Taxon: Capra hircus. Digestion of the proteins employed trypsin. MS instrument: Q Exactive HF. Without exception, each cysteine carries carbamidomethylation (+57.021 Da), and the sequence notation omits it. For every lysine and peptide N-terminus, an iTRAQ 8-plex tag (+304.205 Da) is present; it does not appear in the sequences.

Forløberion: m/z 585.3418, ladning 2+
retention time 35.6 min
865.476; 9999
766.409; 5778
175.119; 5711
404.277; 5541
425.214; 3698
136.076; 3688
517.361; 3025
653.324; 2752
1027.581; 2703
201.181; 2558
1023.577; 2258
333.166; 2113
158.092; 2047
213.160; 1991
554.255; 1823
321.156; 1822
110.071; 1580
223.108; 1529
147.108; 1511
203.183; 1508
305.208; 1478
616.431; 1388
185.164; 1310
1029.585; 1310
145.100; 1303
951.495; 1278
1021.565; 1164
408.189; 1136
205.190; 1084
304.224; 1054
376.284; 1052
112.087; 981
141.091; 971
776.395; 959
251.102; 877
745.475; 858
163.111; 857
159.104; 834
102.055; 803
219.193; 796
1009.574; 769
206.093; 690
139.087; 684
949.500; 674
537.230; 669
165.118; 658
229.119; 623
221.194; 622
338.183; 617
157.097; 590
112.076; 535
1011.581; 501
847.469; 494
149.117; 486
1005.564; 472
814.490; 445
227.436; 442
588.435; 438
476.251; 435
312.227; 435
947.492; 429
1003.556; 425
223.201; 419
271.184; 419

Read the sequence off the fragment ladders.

The neutral mass calculated from the precursor m/z 585.3418 and charge 2+ is 1168.669 Da.

y series read C-terminus first; origin at water plus a proton (19.018):
y1 175.119: +156.101 = R
y2 338.183: +163.064 = Y
y3 425.214: +87.031 = S
y4 554.255: +129.041 = E
y5 653.324: +99.069 = V
y6 766.409: +113.085 = L/I
From the last y ion to the whole peptide (MH+): 403.27 = V with the terminal +304.21

b series read N-terminus first; origin at a proton (1.007):
b1 404.277: +403.270 = V with the terminal +304.21
b2 517.361: +113.084 = L/I
b3 616.431: +99.070 = V
b4 745.475: +129.044 = E
Final b -> MH+ less water: 406.19 = residues not identified by this step

It matches VLVESYR, which is 1168.676 Da by calculation. Note that the steps do not separate L from I.

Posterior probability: 0.99
Identified fragments: y1 175.119, y2 338.183, y3 425.214, y4 554.255, y5 653.324, y6 766.409, b1 404.277, b2 517.361, b3 616.431, b4 745.475, y1-NH3 158.092, y2-NH3 321.156, y3-NH3 408.189, y4-NH3 537.230, b5-H2O 814.490, a1 376.284, a3 588.435, int(LV-CO) 185.164, int(LV) 213.160, int(SY-CO) 223.108, int(VE) 229.119, int(SY) 251.102, immonium E 102.055, immonium R-NH3 112.087, immonium Y 136.076